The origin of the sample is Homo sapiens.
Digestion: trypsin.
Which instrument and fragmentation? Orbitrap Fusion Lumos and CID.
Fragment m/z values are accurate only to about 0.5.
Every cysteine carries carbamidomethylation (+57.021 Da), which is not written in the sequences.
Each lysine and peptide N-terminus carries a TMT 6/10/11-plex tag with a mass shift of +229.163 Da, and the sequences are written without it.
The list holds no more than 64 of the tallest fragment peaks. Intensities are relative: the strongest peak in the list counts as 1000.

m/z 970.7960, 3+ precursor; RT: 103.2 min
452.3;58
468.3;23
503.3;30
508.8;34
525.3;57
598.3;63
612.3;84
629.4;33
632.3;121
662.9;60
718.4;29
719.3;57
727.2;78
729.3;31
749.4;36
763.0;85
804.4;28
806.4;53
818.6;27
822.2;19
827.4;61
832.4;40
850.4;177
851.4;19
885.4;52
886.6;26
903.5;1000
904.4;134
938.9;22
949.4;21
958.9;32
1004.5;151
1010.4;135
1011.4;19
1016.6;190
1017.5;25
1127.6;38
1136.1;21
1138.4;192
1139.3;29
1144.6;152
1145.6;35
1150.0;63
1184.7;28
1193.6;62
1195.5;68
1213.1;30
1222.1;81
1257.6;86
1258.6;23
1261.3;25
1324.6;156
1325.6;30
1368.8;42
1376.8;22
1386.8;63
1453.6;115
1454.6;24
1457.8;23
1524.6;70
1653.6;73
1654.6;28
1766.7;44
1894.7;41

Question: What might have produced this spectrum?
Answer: CLESMCQGEEAELQLPGHSGPPVR
Confidence: 99%

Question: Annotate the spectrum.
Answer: [(452.3, "y_9++"), (468.3, "y_4+"), (503.3, "b_2+"), (508.8, "y_10++"), (525.3, "y_5+"), (612.3, "y_6+"), (629.4, "y_12++"), (632.3, "b_3+"), (719.3, "b_4+"), (729.3, "y_14++"), (749.4, "y_7+"), (763.0, "b_11++"), (806.4, "y_8+"), (827.4, "b_12++"), (832.4, "b_5-H2O+"), (850.4, "b_5+"), (851.4, "b_5+ M+1"), (885.4, "y_9-H2O+"), (886.6, "y_9-H2O+ M+1"), (903.5, "y_9+"), (904.4, "y_9+ M+1"), (938.9, "b_14-H2O++"), (1004.5, "b_15++"), (1010.4, "b_6+"), (1011.4, "b_6+ M+1"), (1016.6, "y_10+"), (1017.5, "y_10+ M+1"), (1127.6, "y_11-NH3+"), (1138.4, "b_7+"), (1139.3, "b_7+ M+1"), (1144.6, "y_11+"), (1145.6, "y_11+ M+1"), (1150.0, "b_18++"), (1184.7, "b_19-H2O++"), (1193.6, "b_19++"), (1195.5, "b_8+"), (1213.1, "b_20-H2O++"), (1222.1, "b_20++"), (1257.6, "y_12+"), (1258.6, "y_12+ M+1"), (1261.3, "y_23++"), (1324.6, "b_9+"), (1325.6, "b_9+ M+1"), (1386.8, "y_13+"), (1453.6, "b_10+"), (1454.6, "b_10+ M+1"), (1457.8, "y_14+"), (1524.6, "b_11+"), (1653.6, "b_12+"), (1654.6, "b_12+ M+1"), (1766.7, "b_13+"), (1894.7, "b_14+")]

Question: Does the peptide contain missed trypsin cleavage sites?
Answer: None were missed.

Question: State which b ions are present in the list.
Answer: b2, b3, b4, b5, b6, b7, b8, b9, b10, b11, b12, b13, b14, b15, b18, b19 and b20.

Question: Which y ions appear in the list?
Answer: y4, y5, y6, y7, y8, y9, y10, y11, y12, y13, y14 and y23.